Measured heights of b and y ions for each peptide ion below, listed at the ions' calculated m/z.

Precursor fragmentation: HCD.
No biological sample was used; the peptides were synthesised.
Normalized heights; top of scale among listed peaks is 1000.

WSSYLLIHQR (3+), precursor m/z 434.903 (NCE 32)
```
175.119=400 [y1]
220.622=280 [y3^2]
274.119=40 [b2]
277.164=170 [y4^2]
303.178=290 [y2]
333.706=140 [y5^2]
390.248=130 [y6^2]
440.236=990 [y3]
471.780=30 [y7^2]
515.296=60 [y8^2]
553.320=1000 [y4]
666.405=880 [y5]
779.489=420 [y6]
942.552=60 [y7]
```

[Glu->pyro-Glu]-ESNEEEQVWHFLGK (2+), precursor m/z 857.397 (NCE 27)
```
147.113=160 [y1]
204.134=820 [y2]
313.114=320 [b3]
317.218=400 [y3]
442.157=570 [b4]
464.287=700 [y4]
571.199=430 [b5]
572.301=90 [y9^2]
601.346=720 [y5]
636.822=200 [y10^2]
700.242=370 [b6]
701.344=60 [y11^2]
758.365=90 [y12^2]
787.425=1000 [y6]
828.301=190 [b7]
886.493=480 [y7]
927.369=530 [b8]
1014.552=420 [y8]
1113.448=120 [b9]
1143.595=490 [y9]
1250.507=240 [b10]
1272.637=200 [y10]
1397.576=230 [b11]
1510.660=360 [b12]
1567.681=80 [b13]
```

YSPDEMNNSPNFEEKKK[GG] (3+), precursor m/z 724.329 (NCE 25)
```
251.103=222 [b2]
261.156=56 [y1]
389.251=28 [y2]
517.346=28 [y3]
567.301=111 [y8^2]
610.817=83 [y9^2]
646.388=28 [y4]
667.839=83 [y10^2]
724.860=333 [y11^2]
775.431=28 [y5]
790.380=194 [y12^2]
854.902=194 [y13^2]
912.415=222 [y14^2]
960.941=1000 [y15^2]
1004.457=139 [y16^2]
1133.595=56 [y8]
```

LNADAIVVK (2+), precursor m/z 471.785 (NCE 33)
```
147.113=600 [y1]
228.134=650 [b2]
246.181=540 [y2]
299.171=70 [b3]
345.250=620 [y3]
414.198=30 [b4]
458.334=200 [y4]
485.235=320 [b5]
529.371=610 [y5]
598.320=20 [b6]
644.398=470 [y6]
697.388=30 [b7]
715.435=1000 [y7]
829.478=830 [y8]
```